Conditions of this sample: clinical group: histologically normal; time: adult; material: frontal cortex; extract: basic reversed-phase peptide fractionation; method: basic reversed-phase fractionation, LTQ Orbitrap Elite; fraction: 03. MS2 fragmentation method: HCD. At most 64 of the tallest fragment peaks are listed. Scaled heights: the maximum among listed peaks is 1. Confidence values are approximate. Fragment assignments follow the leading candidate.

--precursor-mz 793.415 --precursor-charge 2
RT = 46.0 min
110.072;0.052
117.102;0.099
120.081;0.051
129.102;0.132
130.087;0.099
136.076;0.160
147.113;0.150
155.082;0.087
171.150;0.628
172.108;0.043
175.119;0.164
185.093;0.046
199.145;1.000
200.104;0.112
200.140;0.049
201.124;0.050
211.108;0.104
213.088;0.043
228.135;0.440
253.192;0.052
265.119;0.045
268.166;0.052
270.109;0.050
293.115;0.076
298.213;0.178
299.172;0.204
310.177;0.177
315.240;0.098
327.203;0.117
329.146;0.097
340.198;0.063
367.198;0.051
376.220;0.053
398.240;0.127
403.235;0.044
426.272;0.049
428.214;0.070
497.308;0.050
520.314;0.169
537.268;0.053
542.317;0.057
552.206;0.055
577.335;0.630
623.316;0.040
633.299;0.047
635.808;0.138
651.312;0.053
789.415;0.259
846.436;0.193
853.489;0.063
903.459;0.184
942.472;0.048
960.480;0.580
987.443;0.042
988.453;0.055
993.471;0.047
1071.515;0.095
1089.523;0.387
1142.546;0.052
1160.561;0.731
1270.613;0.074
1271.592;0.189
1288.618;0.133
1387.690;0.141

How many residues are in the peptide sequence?
It contains 16 residues.

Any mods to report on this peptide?
None to report.

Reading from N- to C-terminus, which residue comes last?
Lysine, i.e. K.

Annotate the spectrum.
y1-H2O 129.102
y1-NH3 130.087
immonium Y 136.076
y1 147.113
internal GP 155.082
a2 171.150
internal QA-CO 172.108
internal PD-CO 185.093
b2 199.145
internal QA 200.104
internal VQ-CO 200.140
internal PD 213.088
internal VQ 228.135
internal GPL 268.166
internal GPD 270.109
b3 298.213
internal VQA 299.172
y2 310.177
internal VVQ 327.203
internal QAE 329.146
internal VVQA 398.240
b4 426.272
internal VQAE 428.214
b5 497.308
y4 520.314
y5 577.335
y13-H2O²⁺ 635.808
y7 789.415
y8 846.436
y9 903.459
y10-H2O 942.472
y10 960.480
y11-H2O 1071.515
y11 1089.523
y12-H2O 1142.546
y12 1160.561
y13-H2O 1270.613
y13-NH3 1271.592
y13 1288.618
y14 1387.690

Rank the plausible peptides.
VVVQAEGGGPDGPLYK
Chance of being right: 99%

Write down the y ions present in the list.
y1, y2, y4, y5, y7, y8, y9, y10, y11, y12, y13 and y14.

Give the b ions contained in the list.
b2, b3, b4 and b5.

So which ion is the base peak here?
mz=199.145; ion=b2; description=the first 2 residues (VV), charge 1+

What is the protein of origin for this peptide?
Rap1 GTPase-activating protein 1 (RAP1GAP, P47736), residues 318 to 333.